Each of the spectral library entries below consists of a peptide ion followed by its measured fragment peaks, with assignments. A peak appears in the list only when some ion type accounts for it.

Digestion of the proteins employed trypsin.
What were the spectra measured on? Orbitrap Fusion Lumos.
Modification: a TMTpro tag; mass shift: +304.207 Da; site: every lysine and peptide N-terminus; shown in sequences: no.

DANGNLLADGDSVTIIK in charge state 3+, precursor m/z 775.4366
187.143 5 internal TI-28
215.138 3 internal TI
242.077 2 internal GDS-18
260.087 3 internal GDS
270.144 3 internal SVT-18
288.081 3 internal DGD
288.155 2 internal SVT
305.213 6 tag ion
359.119 6 internal ADGD
375.114 4 internal DGDS
420.240 11 b1
451.318 65 y1
491.277 7 b2
564.402 100 y2
605.319 12 b3
662.341 10 b4
677.486 21 y3
759.360 4 b5-17
778.532 43 y4
861.469 9 a6
872.439 6 b6-17
877.595 4 y5
889.466 54 b6
964.631 5 y6
974.554 3 a7
985.526 4 b7-17
1002.551 32 b7
1073.585 16 b8
1136.681 1 y8
1188.616 9 b9
1245.637 3 b10
1251.701 2 y9
1360.657 5 b11
1429.688 3 b12-18
ID confidence: almost certain, 99%

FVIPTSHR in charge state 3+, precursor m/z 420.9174
110.071 4 imm H
175.118 19 y1
225.098 3 internal SH
295.151 4 y2-17
299.158 15 y5^2
305.213 6 tag ion
312.177 4 y2
326.145 1 internal TSH
382.183 4 y3-17
399.209 15 y3
423.197 3 internal PTSH
424.287 15 a1
452.282 100 b1
482.247 3 y4-18
483.229 3 y4-17
500.256 29 y4
523.355 18 a2
551.350 98 b2
579.298 12 y5-18
580.282 9 y5-17
597.309 90 y5
636.441 3 a3
664.437 8 b3
ID confidence: almost certain, 99%